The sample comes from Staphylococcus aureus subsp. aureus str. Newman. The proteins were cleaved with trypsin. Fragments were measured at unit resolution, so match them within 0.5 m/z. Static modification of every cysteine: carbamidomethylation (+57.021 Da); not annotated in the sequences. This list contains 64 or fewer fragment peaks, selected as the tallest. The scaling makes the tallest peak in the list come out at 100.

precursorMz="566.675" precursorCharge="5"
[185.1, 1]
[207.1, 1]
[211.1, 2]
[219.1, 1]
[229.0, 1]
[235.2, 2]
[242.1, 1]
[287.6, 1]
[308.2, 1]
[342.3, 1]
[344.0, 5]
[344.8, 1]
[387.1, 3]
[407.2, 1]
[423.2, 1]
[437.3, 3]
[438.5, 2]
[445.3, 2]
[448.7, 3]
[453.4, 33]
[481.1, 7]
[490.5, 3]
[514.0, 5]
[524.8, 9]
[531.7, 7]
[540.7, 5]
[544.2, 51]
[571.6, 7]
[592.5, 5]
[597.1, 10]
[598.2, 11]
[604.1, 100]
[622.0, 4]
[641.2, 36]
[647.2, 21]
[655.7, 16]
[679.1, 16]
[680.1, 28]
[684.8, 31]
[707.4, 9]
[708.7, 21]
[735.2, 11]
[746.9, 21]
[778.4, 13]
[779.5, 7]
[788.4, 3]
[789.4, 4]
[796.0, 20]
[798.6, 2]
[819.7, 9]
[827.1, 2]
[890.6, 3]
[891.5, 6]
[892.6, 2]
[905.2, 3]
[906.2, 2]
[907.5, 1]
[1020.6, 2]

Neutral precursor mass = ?
2828.339 Da; that is (m/z − 1.00728) times 5.

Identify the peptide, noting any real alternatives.
LPYAFDALEPHFDK[Label:13C(6)15N(2)]ETMEIHHDR[Label:13C(6)15N(4)] (prob. 99%)

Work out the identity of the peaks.
y3 = 437.3 | y8++ = 524.8 | y12++ = 788.4 | y14+++ = 604.1 | y15+++ = 647.2 | y16+++ = 684.8 | y17+++ = 708.7 | y19+++ = 796.0 | y20+++ = 819.7 | b4 = 445.3 | b5 = 592.5 | b6 = 707.4 | b7 = 778.4 | b9 = 1020.6 | b14++ = 827.1 | y14-H2O+++ = 598.2 | y15-H2O+++ = 641.2 | y18+++ or b19-H2O+++ = 746.9 | b7 M+1 = 779.5

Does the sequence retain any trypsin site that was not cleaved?
It has none.

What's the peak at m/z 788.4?
The annotation at m/z 788.4 is y12++, which stands for the last 12 residues (FDKETMEIHHDR), charge 2+.

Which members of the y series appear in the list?
y3, y8, y12, y14, y15, y16, y17, y19 and y20.